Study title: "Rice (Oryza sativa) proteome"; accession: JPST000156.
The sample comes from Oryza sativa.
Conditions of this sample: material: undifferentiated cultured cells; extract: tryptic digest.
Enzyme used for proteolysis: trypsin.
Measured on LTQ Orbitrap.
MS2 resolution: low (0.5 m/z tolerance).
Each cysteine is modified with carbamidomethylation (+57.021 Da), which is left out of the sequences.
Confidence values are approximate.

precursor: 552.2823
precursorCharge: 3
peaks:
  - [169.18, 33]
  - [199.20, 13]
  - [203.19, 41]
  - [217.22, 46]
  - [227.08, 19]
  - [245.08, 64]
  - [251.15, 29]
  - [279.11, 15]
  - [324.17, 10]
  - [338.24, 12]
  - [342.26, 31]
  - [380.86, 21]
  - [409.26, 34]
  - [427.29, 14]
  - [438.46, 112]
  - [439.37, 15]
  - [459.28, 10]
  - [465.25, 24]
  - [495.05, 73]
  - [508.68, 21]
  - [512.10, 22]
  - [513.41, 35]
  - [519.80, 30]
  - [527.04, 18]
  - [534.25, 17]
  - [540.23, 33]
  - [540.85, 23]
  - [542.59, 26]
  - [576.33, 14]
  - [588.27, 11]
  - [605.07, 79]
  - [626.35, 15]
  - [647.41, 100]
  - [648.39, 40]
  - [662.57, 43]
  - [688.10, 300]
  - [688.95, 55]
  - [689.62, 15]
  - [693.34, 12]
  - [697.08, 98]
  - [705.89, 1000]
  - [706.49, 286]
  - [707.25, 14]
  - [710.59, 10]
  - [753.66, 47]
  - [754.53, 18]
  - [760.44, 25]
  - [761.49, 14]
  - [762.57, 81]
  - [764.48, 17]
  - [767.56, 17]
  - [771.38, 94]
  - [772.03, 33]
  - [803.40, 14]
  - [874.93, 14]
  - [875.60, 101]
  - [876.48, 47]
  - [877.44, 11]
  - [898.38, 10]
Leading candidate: IMSDGVNAQLLGSHGR (very strong, 99%)
Modifications: none | Molecular formula: C68H115N23O23S | Monoisotopic mass: 1653.8257 Da | Backbone bonds with an ion: 5 of 15 | Protein match: Large ribosomal subunit protein uL16z (SC34, Q0ITS8) | Residues: 190-205 | Species: Oryza sativa | Stretches of unproven order: G5-L11, G12-R16
Explained peaks: y14++ = 705.89, y14-H2O++ = 697.08, y15++ = 771.38, y15-H2O++ = 762.57, y12++ = 605.07, b2 = 245.08, a2 = 217.22, y13++ = 662.57, y5 = 513.41